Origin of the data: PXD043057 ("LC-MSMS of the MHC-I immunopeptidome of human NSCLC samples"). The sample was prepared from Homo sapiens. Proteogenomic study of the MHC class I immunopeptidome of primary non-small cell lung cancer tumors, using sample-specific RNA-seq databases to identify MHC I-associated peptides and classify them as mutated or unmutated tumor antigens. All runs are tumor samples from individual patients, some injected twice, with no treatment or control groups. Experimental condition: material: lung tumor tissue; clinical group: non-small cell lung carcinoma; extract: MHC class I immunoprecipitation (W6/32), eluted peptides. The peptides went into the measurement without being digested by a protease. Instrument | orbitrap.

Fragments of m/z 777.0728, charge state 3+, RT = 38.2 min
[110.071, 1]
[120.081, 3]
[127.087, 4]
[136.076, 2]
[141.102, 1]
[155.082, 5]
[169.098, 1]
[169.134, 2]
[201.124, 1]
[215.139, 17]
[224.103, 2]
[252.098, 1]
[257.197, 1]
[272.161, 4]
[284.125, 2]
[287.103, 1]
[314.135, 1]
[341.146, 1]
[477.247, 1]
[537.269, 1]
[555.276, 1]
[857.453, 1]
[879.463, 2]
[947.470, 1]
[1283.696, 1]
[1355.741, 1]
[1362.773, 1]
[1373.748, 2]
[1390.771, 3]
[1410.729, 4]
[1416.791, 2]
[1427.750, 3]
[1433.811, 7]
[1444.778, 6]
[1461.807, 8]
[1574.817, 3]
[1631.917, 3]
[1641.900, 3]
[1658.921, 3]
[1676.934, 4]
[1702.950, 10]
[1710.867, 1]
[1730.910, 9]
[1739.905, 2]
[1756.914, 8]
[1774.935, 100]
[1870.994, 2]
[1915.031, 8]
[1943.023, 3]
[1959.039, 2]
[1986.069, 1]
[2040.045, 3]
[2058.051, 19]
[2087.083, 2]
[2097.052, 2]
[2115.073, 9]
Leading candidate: VTFPVRQPRHTAAPTDPADGPV
Chance of being right: 90%
Runners-up: none
Molecular formula: C103H161N31O31
Matched intensity: 78%
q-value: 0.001
Neutral mass: 2328.197 Da
Peak identities: H immonium at 110.071 | F immonium at 120.081 | int(GP-CO) at 127.087 | int(AP-CO) at 141.102 | int(GP) at 155.082 | int(AP) at 169.098 | b2+ at 201.124 | y2+ at 215.139 | y3+ at 272.161 | int(DPA) at 284.125 | int(PTD) at 314.135 | int(PADG) at 341.146 | y6-H2O+ at 537.269 | y6+ at 555.276 | b16-NH3++ at 879.463 | a12+ at 1362.773 | b12-NH3+ at 1373.748 | b12+ at 1390.771 | a13+ at 1433.811 | b13-NH3+ at 1444.778 | b13+ at 1461.807 | b15-H2O+ at 1641.900 | b16-H2O+ at 1756.914 | b16+ at 1774.935 | a18+ at 1915.031 | b18+ at 1943.023 | b19-H2O+ at 2040.045 | b19+ at 2058.051 | a20+ at 2087.083 | b20-H2O+ at 2097.052 | b20+ at 2115.073